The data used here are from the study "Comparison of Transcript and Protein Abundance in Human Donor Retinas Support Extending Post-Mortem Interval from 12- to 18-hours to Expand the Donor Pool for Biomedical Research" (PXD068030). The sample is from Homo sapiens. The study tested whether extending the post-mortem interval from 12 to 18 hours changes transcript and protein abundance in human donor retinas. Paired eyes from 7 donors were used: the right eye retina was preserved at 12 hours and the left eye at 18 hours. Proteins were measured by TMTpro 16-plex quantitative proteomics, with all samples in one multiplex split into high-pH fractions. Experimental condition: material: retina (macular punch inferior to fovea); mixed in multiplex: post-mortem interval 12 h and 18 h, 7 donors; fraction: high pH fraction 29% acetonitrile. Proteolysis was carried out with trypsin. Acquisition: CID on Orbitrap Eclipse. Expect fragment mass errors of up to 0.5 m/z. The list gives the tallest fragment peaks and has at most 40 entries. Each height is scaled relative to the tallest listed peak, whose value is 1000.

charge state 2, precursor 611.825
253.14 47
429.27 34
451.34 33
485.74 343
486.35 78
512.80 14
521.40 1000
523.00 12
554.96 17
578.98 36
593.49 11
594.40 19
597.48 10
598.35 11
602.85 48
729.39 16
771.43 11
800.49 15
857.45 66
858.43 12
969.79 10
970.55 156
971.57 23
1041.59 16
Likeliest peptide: (+304.21)-FYNAGLAY
Reliability: very likely, 90%
Elemental formula: C53[13C]7H84N10[15N]2O15
Backbone bonds with an ion: 5 of 7
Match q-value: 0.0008
From protein: Retinol dehydrogenase 11 (RDH11, Q8TC12)
Protein positions: 195-202
Observed mass: 1221.635 Da
Cleavage: one end was not made by the enzyme
Residues the ladder does not order: F1-N3
Assignments:
y2	253.14
prec-H2O(2+)	602.85
b3	729.39
b4	800.49
b5	857.45
b5 isotope	858.43
b6	970.55
b6 isotope	971.57
b7	1041.59